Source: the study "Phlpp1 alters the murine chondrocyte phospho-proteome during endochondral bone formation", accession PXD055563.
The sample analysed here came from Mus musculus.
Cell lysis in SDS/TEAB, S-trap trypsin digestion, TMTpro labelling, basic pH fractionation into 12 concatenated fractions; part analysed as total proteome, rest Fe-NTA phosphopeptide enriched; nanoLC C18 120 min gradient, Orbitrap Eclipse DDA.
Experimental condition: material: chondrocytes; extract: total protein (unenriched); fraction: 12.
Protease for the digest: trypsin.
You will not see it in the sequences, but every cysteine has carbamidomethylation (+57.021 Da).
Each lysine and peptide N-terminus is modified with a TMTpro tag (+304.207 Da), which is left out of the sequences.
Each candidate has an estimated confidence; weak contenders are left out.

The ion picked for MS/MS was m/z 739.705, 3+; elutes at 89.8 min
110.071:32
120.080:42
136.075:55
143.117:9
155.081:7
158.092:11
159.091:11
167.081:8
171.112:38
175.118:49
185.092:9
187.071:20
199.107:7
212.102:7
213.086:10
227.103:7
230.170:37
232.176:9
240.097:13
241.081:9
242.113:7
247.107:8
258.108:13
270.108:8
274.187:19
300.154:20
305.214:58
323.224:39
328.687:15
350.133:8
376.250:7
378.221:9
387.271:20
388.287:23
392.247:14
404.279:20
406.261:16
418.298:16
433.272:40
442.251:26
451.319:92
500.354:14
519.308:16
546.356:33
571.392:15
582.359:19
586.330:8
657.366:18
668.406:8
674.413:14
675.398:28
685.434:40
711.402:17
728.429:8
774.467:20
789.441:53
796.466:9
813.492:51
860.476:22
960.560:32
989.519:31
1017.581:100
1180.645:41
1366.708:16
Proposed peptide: QLQDAEQEMEEMK - 99%
PTMs: only the fixed ones; Cleavages seen: 9 of 12; Protein: Golgb1 protein (Golgb1, B2RWW2); Protein positions: 1652-1664; Taxon: Mus musculus; Precursor neutral mass: 2216.093 Da; Residues whose order the peaks leave open: Q7-E10
Peak assignments: cleaved tag 305.21 | b1+ 433.27 | y1+ 451.32 | b2+ 546.36 | y2+ 582.36 | b3+ 674.41 | y3+ 711.40 | b4+ 789.44 | b5+ 860.48 | b6+ 989.52